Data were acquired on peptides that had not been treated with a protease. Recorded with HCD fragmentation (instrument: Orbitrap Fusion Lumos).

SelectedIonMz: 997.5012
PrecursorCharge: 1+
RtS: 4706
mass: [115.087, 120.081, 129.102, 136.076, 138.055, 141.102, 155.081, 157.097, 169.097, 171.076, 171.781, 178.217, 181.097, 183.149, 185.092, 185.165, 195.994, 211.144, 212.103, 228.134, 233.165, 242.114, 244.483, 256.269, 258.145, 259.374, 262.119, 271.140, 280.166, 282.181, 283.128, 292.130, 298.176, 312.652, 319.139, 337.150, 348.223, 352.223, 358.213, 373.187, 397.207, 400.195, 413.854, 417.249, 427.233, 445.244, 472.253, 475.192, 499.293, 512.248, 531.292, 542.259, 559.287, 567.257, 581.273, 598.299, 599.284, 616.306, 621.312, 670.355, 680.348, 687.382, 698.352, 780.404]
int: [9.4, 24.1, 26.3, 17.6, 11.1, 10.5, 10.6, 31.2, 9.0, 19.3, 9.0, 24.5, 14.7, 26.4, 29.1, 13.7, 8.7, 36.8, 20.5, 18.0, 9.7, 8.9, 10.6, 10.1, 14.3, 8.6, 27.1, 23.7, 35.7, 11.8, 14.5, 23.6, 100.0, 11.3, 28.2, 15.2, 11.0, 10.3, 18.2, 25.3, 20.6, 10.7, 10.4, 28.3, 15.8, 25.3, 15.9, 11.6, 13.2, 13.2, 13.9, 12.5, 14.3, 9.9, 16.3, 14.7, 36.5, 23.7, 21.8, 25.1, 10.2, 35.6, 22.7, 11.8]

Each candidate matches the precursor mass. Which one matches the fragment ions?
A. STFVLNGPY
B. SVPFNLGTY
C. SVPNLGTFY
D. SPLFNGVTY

Best fit: D
Matched b and y ions stand at 0 for A, 1 for B, 0 for C and 6 for D.

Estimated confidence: 99%
Assigned peaks:
283.13: y2
185.09: b2
298.18: b3
445.24: b4
559.29: b5
616.31: b6
427.23: b4-H2O
542.26: b5-NH3
598.30: b6-H2O
599.28: b6-NH3
698.35: b7-NH3
157.10: a2
417.25: a4
531.29: a5
258.15: internal GVT
271.14: internal NGV
319.14: internal FNG
358.21: internal PLF
472.25: internal PLFN
120.08: imm F
136.08: imm Y